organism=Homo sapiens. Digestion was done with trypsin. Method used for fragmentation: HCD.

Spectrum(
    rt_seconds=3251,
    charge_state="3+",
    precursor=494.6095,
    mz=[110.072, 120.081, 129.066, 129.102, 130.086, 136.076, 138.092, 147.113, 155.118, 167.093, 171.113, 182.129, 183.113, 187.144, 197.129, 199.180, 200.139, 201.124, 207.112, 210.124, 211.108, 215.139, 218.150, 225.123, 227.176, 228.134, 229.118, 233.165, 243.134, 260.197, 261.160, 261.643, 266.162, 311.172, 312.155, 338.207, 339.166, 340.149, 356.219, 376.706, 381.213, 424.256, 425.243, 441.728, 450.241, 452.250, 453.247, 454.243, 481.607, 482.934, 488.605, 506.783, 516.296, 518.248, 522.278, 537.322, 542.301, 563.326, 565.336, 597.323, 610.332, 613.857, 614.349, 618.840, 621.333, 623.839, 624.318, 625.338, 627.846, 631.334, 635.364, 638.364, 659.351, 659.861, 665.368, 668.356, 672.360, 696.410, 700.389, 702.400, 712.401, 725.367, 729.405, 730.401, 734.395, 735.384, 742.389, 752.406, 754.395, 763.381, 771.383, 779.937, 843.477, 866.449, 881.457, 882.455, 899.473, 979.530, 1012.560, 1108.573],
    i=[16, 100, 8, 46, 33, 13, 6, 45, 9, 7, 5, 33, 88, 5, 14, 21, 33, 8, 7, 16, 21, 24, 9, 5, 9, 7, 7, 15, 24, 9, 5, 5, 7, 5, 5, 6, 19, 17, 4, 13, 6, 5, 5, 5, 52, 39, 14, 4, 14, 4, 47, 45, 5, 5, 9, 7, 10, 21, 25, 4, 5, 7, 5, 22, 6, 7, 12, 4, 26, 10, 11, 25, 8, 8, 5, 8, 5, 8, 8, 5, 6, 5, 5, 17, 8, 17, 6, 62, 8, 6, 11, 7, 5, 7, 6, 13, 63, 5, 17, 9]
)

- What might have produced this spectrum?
  QVELLFNTRYAK, secure

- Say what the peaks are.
  imm(F) at 120.081; y1-H2O at 129.102; y1-NH3 at 130.086; imm(Y) at 136.076; y1 at 147.113; internal LL-CO at 199.180; a2 at 200.139; y2-NH3 at 201.124; b2-H2O at 210.124; b2-NH3 at 211.108; internal EL-CO at 215.139; y2 at 218.150; internal EL-H2O at 225.123; internal LL at 227.176; b2 at 228.134; internal VE at 229.118; internal LF-CO at 233.165; internal EL at 243.134; internal LF at 261.160; y5-NH3^2+ at 311.172; internal ELL-H2O at 338.207; b3-H2O at 339.166; b3-NH3 at 340.149; internal ELL at 356.219; y6^2+ at 376.706; y3 at 381.213; y7-NH3^2+ at 441.728; y7^2+ at 450.241; b4-H2O at 452.250; p-H2O^3+ at 488.605; y8^2+ at 506.783; b9-H2O^2+ at 542.301; y9^2+ at 563.326; b5-H2O at 565.336; y10-H2O^2+ at 618.840; y5-NH3 at 621.333; b10-H2O^2+ at 623.839; y10^2+ at 627.846; y5 at 638.364; b11-H2O^2+ at 659.351; b11^2+ at 668.356; b6-H2O at 712.401; y6-H2O at 734.395; y6-NH3 at 735.384; y6 at 752.406; y7-H2O at 881.457; y7-NH3 at 882.455; y7 at 899.473; y8 at 1012.560